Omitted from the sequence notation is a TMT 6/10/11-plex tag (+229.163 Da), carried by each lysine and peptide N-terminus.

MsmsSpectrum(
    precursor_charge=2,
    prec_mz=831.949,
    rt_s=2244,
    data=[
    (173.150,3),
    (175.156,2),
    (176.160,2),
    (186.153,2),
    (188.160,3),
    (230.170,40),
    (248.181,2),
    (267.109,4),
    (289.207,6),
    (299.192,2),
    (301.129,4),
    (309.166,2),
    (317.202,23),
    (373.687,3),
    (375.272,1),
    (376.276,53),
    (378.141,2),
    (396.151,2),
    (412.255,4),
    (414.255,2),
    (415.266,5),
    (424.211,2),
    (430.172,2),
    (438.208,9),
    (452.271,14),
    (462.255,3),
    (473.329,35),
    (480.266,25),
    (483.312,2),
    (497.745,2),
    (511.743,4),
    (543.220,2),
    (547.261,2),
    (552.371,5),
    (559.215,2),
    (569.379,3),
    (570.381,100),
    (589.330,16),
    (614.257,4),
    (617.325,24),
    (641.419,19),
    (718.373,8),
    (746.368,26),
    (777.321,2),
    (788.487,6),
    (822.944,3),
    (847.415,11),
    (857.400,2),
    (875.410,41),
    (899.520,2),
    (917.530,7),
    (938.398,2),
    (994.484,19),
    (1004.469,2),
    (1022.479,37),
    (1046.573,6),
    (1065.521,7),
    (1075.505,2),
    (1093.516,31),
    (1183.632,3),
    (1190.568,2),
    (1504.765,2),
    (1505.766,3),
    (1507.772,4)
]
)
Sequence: SYHEEFAPPK
Confidence: very high
Molecular formula: C72[13C]8H117N15[15N]2O21; Share of listed intensity explained: 91%; Taxon: Drosophila melanogaster
Matched peaks: [(570.381, "y3"), (376.276, "y1"), (875.410, "b5"), (230.170, "cleaved tag"), (1022.479, "b6"), (473.329, "y2"), (1093.516, "b7"), (746.368, "b4"), (480.266, "b2"), (617.325, "b3"), (317.202, "b1"), (641.419, "y4"), (994.484, "a6"), (589.330, "a3"), (452.271, "a2"), (847.415, "a5"), (438.208, "b5++"), (718.373, "a4"), (1065.521, "a7"), (917.530, "y6"), (788.487, "y5"), (289.207, "a1"), (1046.573, "y7"), (552.371, "y3-H2O"), (267.109, "internal-HE"), (301.129, "internal-YH"), (511.743, "b6++"), (822.944, "precursor-H2O++"), (462.255, "b2-H2O"), (1183.632, "y8"), (547.261, "b7++"), (430.172, "internal-YHE"), (543.220, "internal-HEEF"), (396.151, "internal-HEE"), (1075.505, "b7-H2O"), (378.141, "internal-HEE-H2O"), (1004.469, "b6-H2O"), (559.215, "internal-YHEE"), (857.400, "b5-H2O"), (899.520, "y6-H2O"), (1190.568, "b8")]

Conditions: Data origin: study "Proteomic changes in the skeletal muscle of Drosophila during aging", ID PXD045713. The sample originates from Drosophila melanogaster. The sample: run type: fraction series; strain: w1118; material: thorax (skeletal muscle), male; mixed conditions: age 1 week and 8 weeks; fraction: 11. Digestion was done with trypsin. Acquisition details: instrument Orbitrap Fusion, fragmentation HCD.